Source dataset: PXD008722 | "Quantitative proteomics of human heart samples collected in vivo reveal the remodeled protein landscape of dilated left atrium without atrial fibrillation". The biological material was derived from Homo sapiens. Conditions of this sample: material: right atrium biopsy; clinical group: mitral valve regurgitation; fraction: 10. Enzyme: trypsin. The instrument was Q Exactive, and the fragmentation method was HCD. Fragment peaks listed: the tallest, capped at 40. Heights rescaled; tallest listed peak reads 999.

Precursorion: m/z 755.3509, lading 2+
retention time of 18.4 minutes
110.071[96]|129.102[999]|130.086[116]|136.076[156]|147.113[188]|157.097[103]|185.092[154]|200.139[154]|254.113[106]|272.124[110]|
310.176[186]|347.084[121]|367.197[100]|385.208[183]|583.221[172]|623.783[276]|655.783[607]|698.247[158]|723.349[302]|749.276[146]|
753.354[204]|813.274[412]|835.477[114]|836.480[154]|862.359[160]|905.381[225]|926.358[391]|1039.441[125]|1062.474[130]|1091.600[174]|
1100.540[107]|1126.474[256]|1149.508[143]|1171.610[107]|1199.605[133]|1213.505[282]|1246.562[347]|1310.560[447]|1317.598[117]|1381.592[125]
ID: KAPSSLIDDC[Carbamidomethyl]M[Oxidation]EK
Chance of being right: 0.99
Mods: carbamidomethylation on C10 and oxidation on M11 | Intensity explained: 79% | Bonds covered: 10 of 12 | Taxon: Homo sapiens | Measured neutral mass: 1508.687 Da | Order taken from the database: C10-E12
Assigned peaks: 129.102 = y1-H2O | 130.086 = y1-NH3 | 147.113 = y1 | 157.097 = PS-CO internal | 185.092 = PS internal | 200.139 = b2 | 254.113 = PSS-H2O internal | 272.124 = PSS internal | 367.197 = b4-NH3 | 385.208 = PSSL internal | 583.221 = y4 | 623.783 = y11-CH4SO(2+) | 655.783 = y11(2+) | 698.247 = y5 | 723.349 = p-CH4SO(2+) | 749.276 = y6-CH4SO | 813.274 = y6 | 862.359 = y7-CH4SO | 926.358 = y7 | 1039.441 = y8 | 1062.474 = y9-CH4SO | 1126.474 = y9 | 1149.508 = y10-CH4SO | 1213.505 = y10 | 1246.562 = y11-CH4SO | 1310.560 = y11 | 1317.598 = y12-CH4SO | 1381.592 = y12